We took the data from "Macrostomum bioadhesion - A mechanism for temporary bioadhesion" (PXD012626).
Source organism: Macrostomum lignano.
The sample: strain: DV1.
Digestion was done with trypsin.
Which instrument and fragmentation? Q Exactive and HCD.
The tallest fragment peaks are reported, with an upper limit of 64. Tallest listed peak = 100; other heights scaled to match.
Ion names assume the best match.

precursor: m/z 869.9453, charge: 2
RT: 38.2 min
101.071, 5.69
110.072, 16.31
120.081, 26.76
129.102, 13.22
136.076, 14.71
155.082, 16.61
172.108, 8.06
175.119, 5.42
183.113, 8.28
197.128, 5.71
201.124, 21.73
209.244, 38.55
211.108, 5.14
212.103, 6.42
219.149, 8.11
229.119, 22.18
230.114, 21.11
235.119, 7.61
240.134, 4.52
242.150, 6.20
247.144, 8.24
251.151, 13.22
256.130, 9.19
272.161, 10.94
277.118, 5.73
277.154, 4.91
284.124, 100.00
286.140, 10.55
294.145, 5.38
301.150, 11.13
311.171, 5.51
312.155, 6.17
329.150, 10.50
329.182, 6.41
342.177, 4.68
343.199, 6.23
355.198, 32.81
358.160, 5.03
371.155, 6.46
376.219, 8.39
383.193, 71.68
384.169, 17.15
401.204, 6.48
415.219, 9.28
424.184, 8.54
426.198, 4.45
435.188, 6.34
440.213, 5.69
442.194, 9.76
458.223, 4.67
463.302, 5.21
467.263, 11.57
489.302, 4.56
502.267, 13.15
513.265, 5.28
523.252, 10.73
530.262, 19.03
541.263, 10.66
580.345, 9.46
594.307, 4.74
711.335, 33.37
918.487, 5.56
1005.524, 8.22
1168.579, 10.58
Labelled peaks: 101.071 is Q immonium, 129.102 is y1-H2O, 136.076 is Y immonium, 201.124 is a2, 211.108 is b2-H2O, 229.119 is b2, 312.155 is b3-H2O, 376.219 is y4, 440.213 is b4-H2O, 458.223 is b4, 489.302 is y5, 918.487 is y10, 1005.524 is y11, 1168.579 is y12
Top candidate: EVTQIYSGSDGLLAASK
ID confidence: 0.90
Competing matches: nothing close
Chemical formula: C75H123N19O28
Calculated monoisotopic mass: 1737.8785 Da
Intensity explained: 16%
Cleavages seen: 7 of 16
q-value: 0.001
Observed mass: 1737.876 Da
Order not shown by the fragments: E1-V2, T3-Q4, G8-L12, A14-K17